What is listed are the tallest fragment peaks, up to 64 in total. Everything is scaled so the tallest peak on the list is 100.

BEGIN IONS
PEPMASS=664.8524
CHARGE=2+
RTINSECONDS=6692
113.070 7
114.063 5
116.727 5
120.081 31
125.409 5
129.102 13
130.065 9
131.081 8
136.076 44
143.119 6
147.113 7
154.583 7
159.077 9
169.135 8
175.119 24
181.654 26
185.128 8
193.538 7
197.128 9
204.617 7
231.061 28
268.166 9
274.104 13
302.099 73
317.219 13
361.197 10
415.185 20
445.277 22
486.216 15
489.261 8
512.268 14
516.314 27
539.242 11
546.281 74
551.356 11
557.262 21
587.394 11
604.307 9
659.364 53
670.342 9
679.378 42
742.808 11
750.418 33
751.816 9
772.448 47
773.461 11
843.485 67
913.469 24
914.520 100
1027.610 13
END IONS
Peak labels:
- y1 +R, 175.119
- y2 +W, 361.197
- y3 +Q, 489.261
- y4 +G, 546.281
- y5 +L, 659.364
- y6 +L, 772.448
- y7 +A, 843.485
- y8 +A, 914.520
- y9 +L, 1027.610
- b2 +DD, 231.061
- b3 +A, 302.099
- b4 +L, 415.185
- b5 +A, 486.216
- b6 +A, 557.262
- b7 +L, 670.342
- b6-H2O, 539.242
- a3, 274.104
- internal-AL, 185.128
Match: DDALAALLGQWR
Chance of being right: 0.99
Mods: none
Formula: C59H93N17O18
Precursor error: +1.4 ppm
Matched intensity: 57%
Cleavages seen: 10 of 11
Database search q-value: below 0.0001
From protein: Anti-sigma-D factor RsdA (rsdA, P9WJ71)
Location: 40-51
Taxon: Mycobacterium tuberculosis
Measured neutral mass: 1327.690 Da
Residues whose order the peaks leave open: none

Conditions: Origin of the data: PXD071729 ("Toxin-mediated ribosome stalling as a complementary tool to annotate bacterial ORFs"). The sample was sourced from Mycobacterium tuberculosis H37Rv. The digestion used trypsin. Instrument | Orbitrap Eclipse.